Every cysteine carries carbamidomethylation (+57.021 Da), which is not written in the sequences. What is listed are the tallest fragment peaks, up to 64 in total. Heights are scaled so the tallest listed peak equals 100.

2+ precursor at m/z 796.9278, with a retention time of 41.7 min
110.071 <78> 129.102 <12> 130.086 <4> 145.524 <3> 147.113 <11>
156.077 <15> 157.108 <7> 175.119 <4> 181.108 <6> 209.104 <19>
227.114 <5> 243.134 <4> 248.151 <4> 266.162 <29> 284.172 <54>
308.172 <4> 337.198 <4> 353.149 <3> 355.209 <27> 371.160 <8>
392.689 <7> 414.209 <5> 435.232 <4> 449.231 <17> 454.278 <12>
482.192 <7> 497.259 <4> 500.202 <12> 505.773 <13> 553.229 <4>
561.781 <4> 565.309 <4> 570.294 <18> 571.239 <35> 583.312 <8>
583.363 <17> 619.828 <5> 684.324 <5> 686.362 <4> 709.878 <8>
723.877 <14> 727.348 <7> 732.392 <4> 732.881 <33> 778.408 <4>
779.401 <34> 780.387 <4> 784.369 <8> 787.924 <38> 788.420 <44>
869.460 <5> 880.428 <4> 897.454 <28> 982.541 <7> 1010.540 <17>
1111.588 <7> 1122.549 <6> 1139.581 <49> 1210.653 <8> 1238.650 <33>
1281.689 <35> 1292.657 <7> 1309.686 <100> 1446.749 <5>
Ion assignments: 147.113 -> y(1); 284.172 -> y(2); 355.209 -> y(3); 454.278 -> y(4); 414.209 -> b(3); 727.348 -> b(6); 784.369 -> b(7); 392.689 -> b(7)++; 897.454 -> b(8); 449.231 -> b(8)++; 1010.540 -> b(9); 505.773 -> b(9)++; 1139.581 -> b(10); 570.294 -> b(10)++; 1238.650 -> b(11); 619.828 -> b(11)++; 1309.686 -> b(12); 1446.749 -> b(13); 723.877 -> b(13)++; 129.102 -> y(1)-H2O; 130.086 -> y(1)-NH3; 266.162 -> y(2)-H2O; 337.198 -> y(3)-H2O; 565.309 -> y(5)-H2O; 709.878 -> y(13)-H2O++; 880.428 -> b(8)-NH3; 497.259 -> b(9)-NH3++; 1122.549 -> b(10)-NH3; 561.781 -> b(10)-NH3++; 1292.657 -> b(12)-NH3; 869.460 -> a(8); 982.541 -> a(9); 1111.588 -> a(10); 1210.653 -> a(11); 1281.689 -> a(12); 787.924 -> parent-H2O++; 788.420 -> parent-NH3++; 181.108 -> internal AH-CO; 209.104 -> internal AH; 243.134 -> internal IE; 308.172 -> internal VAH; 110.071 -> imm H
Best match: RQEANQGLIEVAHK, probability 0.99
PTMs: none
Molecular formula: C67H113N23O22
Monoisotopic mass: 1591.8431 Da
Mass error: -1.3 ppm
Intensity explained: 78%
Backbone bonds with an ion: 9 of 13
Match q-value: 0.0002
Residues the ladder does not order: R1-E3, A4-Q6

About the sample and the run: Proteins were digested with trypsin. Precursors were fragmented using HCD; instrument: Orbitrap Exploris 480.